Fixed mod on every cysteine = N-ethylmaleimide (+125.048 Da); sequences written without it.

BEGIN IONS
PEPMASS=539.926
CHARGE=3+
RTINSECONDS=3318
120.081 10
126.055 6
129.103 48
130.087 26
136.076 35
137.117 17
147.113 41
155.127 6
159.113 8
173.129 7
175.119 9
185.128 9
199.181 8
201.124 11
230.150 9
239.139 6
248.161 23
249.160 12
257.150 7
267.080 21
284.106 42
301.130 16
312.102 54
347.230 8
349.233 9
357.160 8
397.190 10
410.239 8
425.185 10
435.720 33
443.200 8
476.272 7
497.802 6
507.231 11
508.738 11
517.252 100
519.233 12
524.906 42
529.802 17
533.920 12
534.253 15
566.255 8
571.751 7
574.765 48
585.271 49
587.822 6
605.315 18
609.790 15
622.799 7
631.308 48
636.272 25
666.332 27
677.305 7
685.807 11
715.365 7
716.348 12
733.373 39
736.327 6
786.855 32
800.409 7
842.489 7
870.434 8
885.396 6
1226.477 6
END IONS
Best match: CKLDYHQEEVTK
Conf.: 99%
Chemical formula: C70H108N18O24S
Intensity explained: 62%
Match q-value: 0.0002
Protein match: SD01637p (Paip1, Q7K581)
Protein's organism: Drosophila melanogaster
Fragment assignments: 517.252 is y8++, 585.271 is b4, 574.765 is y9++, 631.308 is y10++, 129.103 is y1-H2O, 147.113 is y1, 733.373 is y6, 136.076 is Imm-Y, 435.720 is y7++, 130.087 is y1-NH3, 636.272 is b9++, 248.161 is y2, 605.315 is y5, 301.130 is int YH, 534.253 is precursor-NH3+++, 716.348 is y6-NH3, 533.920 is precursor-H2O+++, 508.738 is y8-NH3++, 201.124 is int VT, 507.231 is b7++, 685.807 is b10++, 230.150 is y2-H2O, 566.255 is y9-NH3++, 347.230 is y3, 357.160 is b2, 443.200 is b6++, 870.434 is y7, 715.365 is y6-H2O, 622.799 is y10-NH3++, 173.129 is int VT-CO, 476.272 is y4, 571.751 is b8++, 736.327 is b11++, 885.396 is b6

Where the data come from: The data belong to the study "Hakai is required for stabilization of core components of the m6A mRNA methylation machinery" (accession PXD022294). The sample was obtained from Drosophila melanogaster. Sample conditions: strain: S2R+; material: cells; silac mix: Hakai knockdown (heavy) vs lacZ control knockdown (light), forward. Cleaved with trypsin. Mass spectrometer: Q Exactive Plus. Fragmentation method: HCD.